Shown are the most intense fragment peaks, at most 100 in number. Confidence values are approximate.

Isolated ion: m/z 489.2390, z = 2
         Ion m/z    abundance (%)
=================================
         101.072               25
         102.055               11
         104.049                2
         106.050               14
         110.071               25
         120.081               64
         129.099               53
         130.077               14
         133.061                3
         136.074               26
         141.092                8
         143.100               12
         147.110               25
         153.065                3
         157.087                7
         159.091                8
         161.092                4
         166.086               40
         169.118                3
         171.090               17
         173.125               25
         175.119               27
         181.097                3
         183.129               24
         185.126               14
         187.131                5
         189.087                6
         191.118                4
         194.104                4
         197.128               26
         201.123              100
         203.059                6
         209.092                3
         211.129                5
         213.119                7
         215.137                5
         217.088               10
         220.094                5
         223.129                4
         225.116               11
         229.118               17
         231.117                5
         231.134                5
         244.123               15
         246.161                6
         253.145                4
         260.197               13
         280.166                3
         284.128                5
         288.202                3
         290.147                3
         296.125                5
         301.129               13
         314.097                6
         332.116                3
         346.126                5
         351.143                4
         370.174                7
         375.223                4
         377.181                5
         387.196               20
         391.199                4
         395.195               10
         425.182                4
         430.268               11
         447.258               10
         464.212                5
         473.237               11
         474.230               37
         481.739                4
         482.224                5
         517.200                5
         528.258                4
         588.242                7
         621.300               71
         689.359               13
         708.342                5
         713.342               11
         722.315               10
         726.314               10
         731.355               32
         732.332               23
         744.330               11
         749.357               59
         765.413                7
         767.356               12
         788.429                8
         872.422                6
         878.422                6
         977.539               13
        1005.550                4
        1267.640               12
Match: DIQFSPDR (0.99)
Mods: none
Matched intensity: 37%
Neutral mass: 976.463 Da
Fragment ions:
101.07 Imm-Q
120.08 Imm-F
175.12 y1
201.12 a2
229.12 b2
290.15 y2
370.17 y3-17
387.20 y3
474.23 y4
621.30 y5
732.33 y6-17
749.36 y6

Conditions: The peptides come from proteins digested with trypsin.